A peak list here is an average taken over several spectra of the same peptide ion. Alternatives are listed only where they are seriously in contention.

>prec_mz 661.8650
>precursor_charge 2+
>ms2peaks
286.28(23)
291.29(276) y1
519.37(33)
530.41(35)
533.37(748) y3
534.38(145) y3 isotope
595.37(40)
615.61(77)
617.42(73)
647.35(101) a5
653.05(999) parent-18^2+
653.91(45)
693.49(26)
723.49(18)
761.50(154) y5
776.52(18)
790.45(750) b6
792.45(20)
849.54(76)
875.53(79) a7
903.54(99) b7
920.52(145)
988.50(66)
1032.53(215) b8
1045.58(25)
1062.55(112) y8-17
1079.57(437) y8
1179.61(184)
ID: (itraq4)-VC(cam)GTIDIEK(itraq4)
Confidence in the match: secure, 99%
Modified residues: an iTRAQ 4-plex tag on the N-terminus, carbamidomethylation on C2 and an iTRAQ 4-plex tag on K9 | Elemental formula: C51[13C]6H99N13[15N]2O18S | Calculated monoisotopic mass: 1321.7155 Da | Explained intensity: 82% | Cleavages seen: 5 of 8 | Stretches of unproven order: C2-T4, I5-D6

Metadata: The sample under study is from Arabidopsis thaliana. Frag. method: CID. Fragments were measured at unit resolution, so match them within 0.5 m/z.